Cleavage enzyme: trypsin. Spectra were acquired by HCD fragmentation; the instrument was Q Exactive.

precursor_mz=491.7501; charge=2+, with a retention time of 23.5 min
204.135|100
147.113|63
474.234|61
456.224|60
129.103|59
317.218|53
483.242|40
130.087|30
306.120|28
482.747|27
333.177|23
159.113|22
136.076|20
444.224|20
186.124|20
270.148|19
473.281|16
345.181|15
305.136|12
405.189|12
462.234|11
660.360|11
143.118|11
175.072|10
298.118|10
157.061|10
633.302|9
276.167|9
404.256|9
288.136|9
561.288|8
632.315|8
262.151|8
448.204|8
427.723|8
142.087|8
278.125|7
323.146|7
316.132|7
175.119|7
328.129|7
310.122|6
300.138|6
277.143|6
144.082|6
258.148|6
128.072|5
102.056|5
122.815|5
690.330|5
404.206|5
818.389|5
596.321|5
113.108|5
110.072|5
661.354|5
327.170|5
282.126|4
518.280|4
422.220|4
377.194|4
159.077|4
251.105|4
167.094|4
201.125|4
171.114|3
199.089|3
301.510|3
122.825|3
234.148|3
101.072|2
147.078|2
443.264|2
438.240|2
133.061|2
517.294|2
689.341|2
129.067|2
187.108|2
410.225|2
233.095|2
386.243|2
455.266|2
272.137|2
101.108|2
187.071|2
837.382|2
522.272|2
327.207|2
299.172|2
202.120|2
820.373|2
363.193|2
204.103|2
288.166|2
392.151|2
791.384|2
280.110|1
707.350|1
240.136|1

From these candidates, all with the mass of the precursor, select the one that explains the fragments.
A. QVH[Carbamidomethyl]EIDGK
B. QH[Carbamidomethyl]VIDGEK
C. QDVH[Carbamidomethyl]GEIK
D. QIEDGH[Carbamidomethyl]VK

B.

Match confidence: 90%
Assigned peaks: a1+ 101.072, Imm-K 101.108, Imm-E 102.056, Imm-H 110.072, y1-H2O+ 129.103, y1-NH3+ 130.087, y1+ 147.113, y2-H2O+ 258.148, b2-H2O+ 305.136, b2-NH3+ 306.120, b2+ 323.146, y3+ 333.177, b3-H2O+ 404.206, b3-NH3+ 405.189, b3+ 422.220, y7++ 427.723, y4+ 448.204, prec-H2O++ 482.747, prec-NH3++ 483.242, b4-H2O+ 517.294, int. H[Carbamidomethyl]VID 522.272, y5+ 561.288, b5-H2O+ 632.315, b5-NH3+ 633.302, y6+ 660.360, b6-H2O+ 689.341, b6+ 707.350, b7-H2O+ 818.389